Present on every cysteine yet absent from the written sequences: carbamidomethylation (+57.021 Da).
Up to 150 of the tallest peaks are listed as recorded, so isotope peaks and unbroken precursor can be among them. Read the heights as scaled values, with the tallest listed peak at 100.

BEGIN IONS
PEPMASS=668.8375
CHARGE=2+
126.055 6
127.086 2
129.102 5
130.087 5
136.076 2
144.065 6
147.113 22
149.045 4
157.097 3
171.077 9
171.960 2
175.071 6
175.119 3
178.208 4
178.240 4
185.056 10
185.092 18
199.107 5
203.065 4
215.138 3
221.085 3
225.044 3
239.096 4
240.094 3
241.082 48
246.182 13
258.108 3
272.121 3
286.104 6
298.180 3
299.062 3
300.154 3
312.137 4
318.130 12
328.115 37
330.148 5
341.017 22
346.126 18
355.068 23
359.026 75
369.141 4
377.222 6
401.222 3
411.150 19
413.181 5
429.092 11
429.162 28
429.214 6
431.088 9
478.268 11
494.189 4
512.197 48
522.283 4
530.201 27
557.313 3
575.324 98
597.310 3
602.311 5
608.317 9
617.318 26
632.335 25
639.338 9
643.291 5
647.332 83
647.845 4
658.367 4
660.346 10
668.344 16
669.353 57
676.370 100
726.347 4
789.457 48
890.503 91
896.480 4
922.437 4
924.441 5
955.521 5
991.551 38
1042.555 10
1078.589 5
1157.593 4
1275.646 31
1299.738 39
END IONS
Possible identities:
#1 [Acetyl]-TDSTTITPTMVK [0.99]
Modified residues: acetylation on the N-terminus
Mass error: +0.9 ppm
Explained intensity: 48%
Cleavages seen: 11 of 11
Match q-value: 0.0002
From protein: Uncharacterized protein LOC113493813 (LOC113493813, A0A7E5VHA9)
Peak annotations: 129.102 y1-H2O, 130.087 y1-NH3, 144.065 b1, 147.113 y1, 175.071 int. DS-CO, 185.056 int. DS-H2O, 199.107 int. TP, 203.065 int. DS, 215.138 int. TI, 241.082 b2-H2O, 246.182 y2, 300.154 int. TPT, 312.137 int. PTM-H2O, 318.130 a3, 328.115 b3-H2O, 330.148 int. PTM, 346.126 b3, 377.222 y3, 429.162 b4-H2O, 429.214 int. PTMV, 478.268 y4, 557.313 y5-H2O, 575.324 y5, 597.310 y11++, 643.291 b6-H2O, 658.367 y6-H2O, 676.370 y6, 789.457 y7, 890.503 y8, 991.551 y9, 1078.589 y10

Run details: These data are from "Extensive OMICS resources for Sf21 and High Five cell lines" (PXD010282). Organisms in this study: Spodoptera frugiperda and Trichoplusia ni. The sample: strain: High Five; material: cells; extract: tryptic peptides, high pH reversed-phase prefractionated; method: MaxQuant Andromeda peak list, HCD FTMS. Enzyme: trypsin. Multiply charged fragments may be listed at their singly charged m/z, since the data were charge-deconvoluted.